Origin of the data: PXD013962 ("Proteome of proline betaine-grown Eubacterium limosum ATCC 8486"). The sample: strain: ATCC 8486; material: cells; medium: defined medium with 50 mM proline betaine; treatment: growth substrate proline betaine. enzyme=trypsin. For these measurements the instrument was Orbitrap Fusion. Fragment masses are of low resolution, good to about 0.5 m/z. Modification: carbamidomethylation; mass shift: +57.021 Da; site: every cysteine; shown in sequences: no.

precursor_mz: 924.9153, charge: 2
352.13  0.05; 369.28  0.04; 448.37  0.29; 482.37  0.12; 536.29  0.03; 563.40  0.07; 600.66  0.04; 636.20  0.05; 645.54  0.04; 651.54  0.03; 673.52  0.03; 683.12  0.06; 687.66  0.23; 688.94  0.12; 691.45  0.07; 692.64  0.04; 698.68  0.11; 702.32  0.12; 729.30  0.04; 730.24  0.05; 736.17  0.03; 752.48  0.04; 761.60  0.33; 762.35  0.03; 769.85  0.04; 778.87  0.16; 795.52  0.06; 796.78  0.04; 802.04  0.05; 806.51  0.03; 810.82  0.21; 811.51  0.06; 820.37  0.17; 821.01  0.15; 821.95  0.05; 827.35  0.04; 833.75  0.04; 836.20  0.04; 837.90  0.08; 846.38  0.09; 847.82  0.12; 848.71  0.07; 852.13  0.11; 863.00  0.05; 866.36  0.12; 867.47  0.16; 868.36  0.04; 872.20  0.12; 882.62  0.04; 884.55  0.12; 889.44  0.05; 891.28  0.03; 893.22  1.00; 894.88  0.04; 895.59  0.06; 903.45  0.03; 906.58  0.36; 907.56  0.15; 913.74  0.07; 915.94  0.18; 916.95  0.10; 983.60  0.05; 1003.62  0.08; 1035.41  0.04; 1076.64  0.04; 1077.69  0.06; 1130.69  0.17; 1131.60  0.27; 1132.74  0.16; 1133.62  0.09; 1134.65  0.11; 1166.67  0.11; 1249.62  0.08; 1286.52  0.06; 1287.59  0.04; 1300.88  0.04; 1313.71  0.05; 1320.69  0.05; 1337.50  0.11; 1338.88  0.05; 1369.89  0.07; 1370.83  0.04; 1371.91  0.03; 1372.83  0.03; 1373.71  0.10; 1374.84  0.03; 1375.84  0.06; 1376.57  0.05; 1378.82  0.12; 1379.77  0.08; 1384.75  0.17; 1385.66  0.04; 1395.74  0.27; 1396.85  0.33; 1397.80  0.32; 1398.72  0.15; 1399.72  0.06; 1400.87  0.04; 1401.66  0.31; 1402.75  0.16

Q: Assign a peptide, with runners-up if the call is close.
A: DIVHAM[Oxidation]YHSSEDGPFK (prob. 99%)

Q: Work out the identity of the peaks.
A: 448.37 y4, 536.29 b5, 563.40 y5, 761.60 y13(2+), 846.38 b7, 852.13 b15(2+), 866.36 y8, 867.47 y15(2+), 915.94 prec-H2O(2+), 983.60 b8, 1003.62 y9, 1166.67 y10, 1286.52 b11, 1287.59 b11 M+1, 1313.71 y11, 1384.75 y12, 1385.66 y12 M+1, 1401.66 b12, 1402.75 b12 M+1

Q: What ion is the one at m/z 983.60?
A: That peak, m/z 983.60, is b8: the first 8 residues (DIVHAMYH), charge 1+.

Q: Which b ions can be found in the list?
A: b5, b7, b8, b11, b12 and b15.

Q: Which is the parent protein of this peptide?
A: Carbon monoxide dehydrogenase (cooS, A0AAC9W304), residues 99 to 114 (other genes whose proteins hold it: 1).

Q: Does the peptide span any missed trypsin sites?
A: No site was missed.